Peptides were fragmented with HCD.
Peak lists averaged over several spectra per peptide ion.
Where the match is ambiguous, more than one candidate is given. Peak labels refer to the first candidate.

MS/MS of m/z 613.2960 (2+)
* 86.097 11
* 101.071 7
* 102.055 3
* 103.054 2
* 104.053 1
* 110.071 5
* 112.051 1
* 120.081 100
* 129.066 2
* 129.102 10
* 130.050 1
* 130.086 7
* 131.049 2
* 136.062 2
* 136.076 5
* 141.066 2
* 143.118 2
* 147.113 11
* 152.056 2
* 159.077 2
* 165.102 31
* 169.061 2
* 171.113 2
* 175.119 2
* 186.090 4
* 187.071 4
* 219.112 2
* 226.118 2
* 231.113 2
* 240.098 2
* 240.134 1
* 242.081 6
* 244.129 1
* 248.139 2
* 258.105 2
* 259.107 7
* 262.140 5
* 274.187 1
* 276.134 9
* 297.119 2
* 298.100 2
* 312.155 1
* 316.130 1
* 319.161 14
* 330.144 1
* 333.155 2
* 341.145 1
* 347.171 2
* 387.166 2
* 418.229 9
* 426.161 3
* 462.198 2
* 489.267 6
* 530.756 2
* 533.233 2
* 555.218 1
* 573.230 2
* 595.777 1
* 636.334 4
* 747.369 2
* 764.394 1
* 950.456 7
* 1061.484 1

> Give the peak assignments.
147.113 = y1+ +K, 262.140 = y2+ +D, 319.161 = y3+ +G, 418.229 = y4+ +V, 489.267 = y5+ +A, 636.334 = y6+ +F, 764.394 = y7+ +Q, 950.456 = y9+ +GE, 276.134 = b2+ +FQ, 333.155 = b3+ +G, 462.198 = b4+ +E, 129.102 = y1-H2O+, 130.086 = y1-NH3+, 244.129 = y2-H2O+, 747.369 = y7-NH3+, 530.756 = y10-H2O++, 259.107 = b2-NH3+, 316.130 = b3-NH3+, 573.230 = b5-NH3+, 248.139 = a2+, 143.118 = internal AV-CO, 159.077 = internal GE-CO, 169.061 = internal GE-H2O, 171.113 = internal AV, 186.090 = internal QG, 187.071 = internal GE, 219.112 = internal FA, 240.098 = internal EQ-H2O, 258.105 = internal EQ, 347.171 = internal QFA, 101.071 = immonium Q, 102.055 = immonium E, 120.081 = immonium F

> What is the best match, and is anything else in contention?
1. FQGEQFAVGDK - 0.99

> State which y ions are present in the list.
y1, y2, y3, y4, y5, y6, y7 and y9.

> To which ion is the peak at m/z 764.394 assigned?
m/z 764.394 is y7+: the last 7 residues (QFAVGDK), charge 1+.

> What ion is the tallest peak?
That peak, m/z 120.081, is immonium F: the immonium ion of phenylalanine.

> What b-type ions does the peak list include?
b2, b3 and b4.